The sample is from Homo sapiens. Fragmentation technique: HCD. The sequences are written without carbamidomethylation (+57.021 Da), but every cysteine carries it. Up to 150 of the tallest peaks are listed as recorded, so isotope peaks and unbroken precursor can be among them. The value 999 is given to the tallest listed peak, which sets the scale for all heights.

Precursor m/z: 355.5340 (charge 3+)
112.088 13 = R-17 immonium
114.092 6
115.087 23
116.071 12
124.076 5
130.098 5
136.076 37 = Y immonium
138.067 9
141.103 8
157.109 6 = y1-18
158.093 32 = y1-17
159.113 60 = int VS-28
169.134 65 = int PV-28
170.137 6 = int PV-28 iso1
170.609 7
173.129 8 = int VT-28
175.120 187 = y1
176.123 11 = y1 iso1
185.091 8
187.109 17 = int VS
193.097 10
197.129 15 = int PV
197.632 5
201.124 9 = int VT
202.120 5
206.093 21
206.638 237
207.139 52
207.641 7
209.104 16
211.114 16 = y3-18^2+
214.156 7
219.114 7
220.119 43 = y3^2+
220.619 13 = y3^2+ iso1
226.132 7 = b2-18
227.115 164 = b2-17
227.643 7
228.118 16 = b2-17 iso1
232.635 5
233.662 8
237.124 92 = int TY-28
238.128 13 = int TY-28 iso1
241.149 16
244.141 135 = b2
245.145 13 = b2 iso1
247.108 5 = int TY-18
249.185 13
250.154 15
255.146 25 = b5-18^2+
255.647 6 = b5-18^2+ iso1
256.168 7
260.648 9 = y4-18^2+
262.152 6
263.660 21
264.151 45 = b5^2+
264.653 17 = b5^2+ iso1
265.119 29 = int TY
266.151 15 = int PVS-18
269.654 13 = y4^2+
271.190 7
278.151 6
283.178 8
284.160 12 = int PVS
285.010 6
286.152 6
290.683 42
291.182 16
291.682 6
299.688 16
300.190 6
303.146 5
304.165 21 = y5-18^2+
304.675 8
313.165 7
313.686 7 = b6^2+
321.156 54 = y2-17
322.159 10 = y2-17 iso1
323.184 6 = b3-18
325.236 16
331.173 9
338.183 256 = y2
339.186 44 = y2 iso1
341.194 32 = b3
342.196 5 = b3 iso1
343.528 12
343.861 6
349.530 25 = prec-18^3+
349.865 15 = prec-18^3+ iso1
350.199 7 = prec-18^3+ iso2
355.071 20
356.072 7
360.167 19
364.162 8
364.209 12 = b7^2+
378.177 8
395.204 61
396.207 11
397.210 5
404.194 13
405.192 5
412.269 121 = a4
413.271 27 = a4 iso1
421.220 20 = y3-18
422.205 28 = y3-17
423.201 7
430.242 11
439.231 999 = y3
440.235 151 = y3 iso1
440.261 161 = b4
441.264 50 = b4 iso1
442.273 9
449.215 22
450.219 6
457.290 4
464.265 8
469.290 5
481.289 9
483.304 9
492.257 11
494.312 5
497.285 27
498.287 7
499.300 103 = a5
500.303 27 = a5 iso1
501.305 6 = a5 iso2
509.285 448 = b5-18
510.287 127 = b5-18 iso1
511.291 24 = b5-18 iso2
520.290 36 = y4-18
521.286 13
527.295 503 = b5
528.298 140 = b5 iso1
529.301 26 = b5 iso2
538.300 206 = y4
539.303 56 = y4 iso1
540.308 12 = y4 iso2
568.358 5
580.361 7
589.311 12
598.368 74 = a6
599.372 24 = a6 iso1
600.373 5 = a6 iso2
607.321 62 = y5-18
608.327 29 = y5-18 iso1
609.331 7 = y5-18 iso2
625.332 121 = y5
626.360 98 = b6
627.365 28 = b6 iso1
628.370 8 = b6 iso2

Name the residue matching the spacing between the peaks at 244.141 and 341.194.
The residue mass of proline (P) is 97.053, which matches the gap of 97.053.

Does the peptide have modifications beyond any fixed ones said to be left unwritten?
No modification to report.

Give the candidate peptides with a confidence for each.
{"SRPVSVTYR": "99%"}

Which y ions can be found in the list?
y1, y2, y3, y4 and y5.

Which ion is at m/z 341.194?
You are looking at b3 at m/z 341.194, which corresponds to the first 3 residues (SRP), charge 1+.

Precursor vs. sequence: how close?
The m/z should be 355.5331 in theory, so the error is +2.6 ppm.